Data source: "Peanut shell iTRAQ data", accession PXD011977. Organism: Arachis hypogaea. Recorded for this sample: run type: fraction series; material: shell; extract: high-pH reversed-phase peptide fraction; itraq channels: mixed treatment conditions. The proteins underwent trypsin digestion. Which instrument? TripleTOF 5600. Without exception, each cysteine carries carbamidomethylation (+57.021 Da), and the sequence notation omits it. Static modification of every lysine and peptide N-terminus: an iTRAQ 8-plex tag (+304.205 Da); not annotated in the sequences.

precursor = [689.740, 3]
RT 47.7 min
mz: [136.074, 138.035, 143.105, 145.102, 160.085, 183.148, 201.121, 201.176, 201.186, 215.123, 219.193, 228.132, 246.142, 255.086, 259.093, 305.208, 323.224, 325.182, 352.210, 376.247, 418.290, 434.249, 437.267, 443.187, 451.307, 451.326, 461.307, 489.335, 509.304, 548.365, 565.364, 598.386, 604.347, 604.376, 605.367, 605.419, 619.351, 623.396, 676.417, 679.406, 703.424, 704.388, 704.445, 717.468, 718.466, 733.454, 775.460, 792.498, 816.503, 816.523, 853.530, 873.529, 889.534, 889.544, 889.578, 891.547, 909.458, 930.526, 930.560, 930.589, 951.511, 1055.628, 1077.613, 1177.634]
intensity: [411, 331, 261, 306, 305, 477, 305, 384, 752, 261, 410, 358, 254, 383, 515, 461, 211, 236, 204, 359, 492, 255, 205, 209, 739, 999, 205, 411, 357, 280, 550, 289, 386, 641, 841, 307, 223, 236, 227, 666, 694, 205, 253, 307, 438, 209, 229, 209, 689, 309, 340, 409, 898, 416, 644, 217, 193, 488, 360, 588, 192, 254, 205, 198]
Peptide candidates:
- AIDVLNFTPLNNK (0.50)
- ALDVLNFTPLNNK (0.50)
These differ only by I and L, which have the same mass.
Ions assigned, assuming the first: {"376.247": "b1", "451.326": "y1", "489.335": "b2", "565.364": "y2", "679.406": "y3", "703.424": "b4", "775.460": "y4-NH3", "792.498": "y4", "816.503": "b5", "889.544": "y5", "930.560": "b6", "1077.613": "b7"}